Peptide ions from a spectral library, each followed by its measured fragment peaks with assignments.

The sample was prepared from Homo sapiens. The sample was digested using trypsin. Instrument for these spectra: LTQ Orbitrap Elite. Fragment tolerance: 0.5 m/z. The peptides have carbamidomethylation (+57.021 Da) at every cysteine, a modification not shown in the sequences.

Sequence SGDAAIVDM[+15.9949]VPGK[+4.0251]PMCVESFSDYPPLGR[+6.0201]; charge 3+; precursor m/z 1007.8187
384.21 ... 6.7 [b5-H2O];
402.32 ... 5.3 [b5];
515.40 ... 8.7 [b6];
545.32 ... 43.8 [y5];
654.80 ... 5.9;
683.42 ... 7.3;
708.62 ... 33.8 [y6];
709.50 ... 7.9 [y6 M+1];
745.19 ... 7.0 [b15++];
774.53 ... 6.5;
791.96 ... 7.2;
800.52 ... 8.1;
801.58 ... 11.7;
802.59 ... 8.8;
823.36 ... 14.9 [y7];
829.89 ... 9.0;
858.58 ... 12.0;
881.27 ... 20.3 [y15++];
891.49 ... 11.3;
899.83 ... 24.5;
901.05 ... 25.8;
908.54 ... 22.6;
910.49 ... 36.6 [y8];
939.56 ... 22.9 [b18++];
957.48 ... 18.7 [b10-H2O];
966.04 ... 12.1;
975.16 ... 26.9;
975.81 ... 51.9 [y17++];
986.62 ... 38.6;
989.49 ... 32.7;
1024.19 ... 67.6 [y18++];
1049.64 ... 7.2;
1057.80 ... 12.1;
1072.55 ... 6.0 [b11];
1073.94 ... 23.7 [y19++];
1100.15 ... 11.3 [b21++];
1112.82 ... 7.8;
1144.76 ... 11.4 [y10];
1147.01 ... 11.9 [y20++];
1151.62 ... 7.6;
1156.73 ... 8.4;
1157.87 ... 12.4 [b22++];
1173.35 ... 8.0;
1195.42 ... 9.8;
1204.91 ... 55.3 [y21++];
1229.43 ... 9.9;
1230.33 ... 14.0 [b23-H2O++];
1238.41 ... 10.0;
1239.31 ... 100.0 [b23++];
1253.79 ... 10.2;
1254.46 ... 97.7 [y22++];
1273.69 ... 10.3 [y11];
1310.92 ... 50.7 [y23++];
1332.83 ... 6.4;
1339.65 ... 8.2;
1346.16 ... 7.1 [y24++];
1346.96 ... 5.5;
1393.21 ... 36.0;
1398.92 ... 6.6;
1419.84 ... 6.0;
1421.62 ... 10.8 [b27++];
1502.36 ... 11.2;
1760.93 ... 8.6 [y15];
1761.75 ... 13.2
Confidence: very high, 99%